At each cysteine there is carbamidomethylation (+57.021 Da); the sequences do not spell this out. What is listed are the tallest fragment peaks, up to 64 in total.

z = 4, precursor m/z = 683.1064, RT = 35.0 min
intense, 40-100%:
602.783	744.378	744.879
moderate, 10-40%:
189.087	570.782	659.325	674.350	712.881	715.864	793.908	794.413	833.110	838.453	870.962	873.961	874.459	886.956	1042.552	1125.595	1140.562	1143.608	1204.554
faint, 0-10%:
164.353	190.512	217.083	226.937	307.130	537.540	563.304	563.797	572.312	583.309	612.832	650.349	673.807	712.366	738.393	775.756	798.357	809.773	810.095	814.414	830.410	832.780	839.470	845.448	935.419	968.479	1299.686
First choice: DTSTIRPLSATVGLIPTAHGSGM[+15.9949]FQR, very likely
Precursor error: -0.1 ppm
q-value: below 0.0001
Protein match: Polyribonucleotide nucleotidyltransferase (pnp, A0A0D8FYI0)
Protein positions: 341-366
Organism: Ferrimicrobium acidiphilum
Measured neutral mass: 2728.396 Da
Peak annotations: {"602.783": "y11²⁺", "744.879": "y14²⁺ 13C", "744.378": "y14²⁺", "1204.554": "y11", "1143.608": "b11", "1125.595": "b11-H2O", "838.453": "y24³⁺", "659.325": "y12²⁺", "794.413": "y15²⁺ 13C", "570.782": "y11-CH4SO²⁺", "1042.552": "b10", "189.087": "a2", "674.350": "b6", "793.908": "y15²⁺", "715.864": "y13²⁺", "870.962": "y17-H2O²⁺", "1140.562": "y11-CH4SO", "798.357": "y7", "935.419": "y8", "775.756": "y22³⁺", "1299.686": "b13", "217.083": "b2", "650.349": "b13²⁺", "612.832": "b12-H2O²⁺", "563.797": "b11-NH3²⁺", "563.304": "b11-H2O²⁺", "572.312": "b11²⁺"}

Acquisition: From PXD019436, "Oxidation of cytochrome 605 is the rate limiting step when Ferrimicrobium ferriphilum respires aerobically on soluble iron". Sample source (organism): Ferrimicrobium acidiphilum DSM 19497. Conditions of this sample: strain: DSM 19497; material: cells. The digestion used trypsin. Spectra from Orbitrap Fusion, fragmentation method HCD.